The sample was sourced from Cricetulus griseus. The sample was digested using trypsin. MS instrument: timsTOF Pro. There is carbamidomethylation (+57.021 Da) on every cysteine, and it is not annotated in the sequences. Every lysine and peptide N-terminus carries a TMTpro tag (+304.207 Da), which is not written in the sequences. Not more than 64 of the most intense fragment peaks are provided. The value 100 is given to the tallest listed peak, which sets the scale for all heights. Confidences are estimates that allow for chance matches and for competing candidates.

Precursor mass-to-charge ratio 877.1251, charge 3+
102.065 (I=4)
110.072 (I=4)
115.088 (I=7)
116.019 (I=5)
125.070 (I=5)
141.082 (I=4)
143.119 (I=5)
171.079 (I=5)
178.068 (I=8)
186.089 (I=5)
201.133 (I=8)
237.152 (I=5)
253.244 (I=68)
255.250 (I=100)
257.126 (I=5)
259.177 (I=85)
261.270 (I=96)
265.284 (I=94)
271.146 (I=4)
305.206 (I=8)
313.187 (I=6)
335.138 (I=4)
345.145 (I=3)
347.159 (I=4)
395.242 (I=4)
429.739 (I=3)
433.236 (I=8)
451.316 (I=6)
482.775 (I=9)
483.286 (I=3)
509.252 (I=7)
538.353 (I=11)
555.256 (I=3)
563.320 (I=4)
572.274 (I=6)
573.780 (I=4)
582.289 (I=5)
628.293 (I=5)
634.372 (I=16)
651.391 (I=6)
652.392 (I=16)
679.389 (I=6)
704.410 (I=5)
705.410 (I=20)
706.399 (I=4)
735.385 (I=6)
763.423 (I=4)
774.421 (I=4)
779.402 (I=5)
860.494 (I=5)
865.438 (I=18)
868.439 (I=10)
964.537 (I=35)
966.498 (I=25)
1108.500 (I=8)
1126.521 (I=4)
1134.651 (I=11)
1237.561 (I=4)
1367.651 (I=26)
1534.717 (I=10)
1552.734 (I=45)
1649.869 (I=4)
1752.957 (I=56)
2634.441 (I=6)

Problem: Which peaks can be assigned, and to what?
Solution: 1552.734 b11+, 964.537 y6+, 1367.651 b9+, 966.498 b6+, 705.410 b4+, 865.438 b5+, 652.392 y3+, 634.372 b3+, 538.353 y2+, 1134.651 y8+, 1534.717 b11-H2O+, 482.775 y6++, 1108.500 b7-H2O+, 679.389 y10-H2O++, 451.316 y1+, 860.494 y5-NH3+, 1126.521 b7+, 1237.561 b8-NH3+, 763.423 y4-NH3+

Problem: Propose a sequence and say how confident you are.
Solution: {"SLEACTCQLQGLSPQNSK": "almost certain"}

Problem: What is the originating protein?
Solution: Ubiquitin-associated and SH3 domain-containing protein B (A0A8C2MYV9), residues 568 to 585 (not unique: other genes encoding it, 2).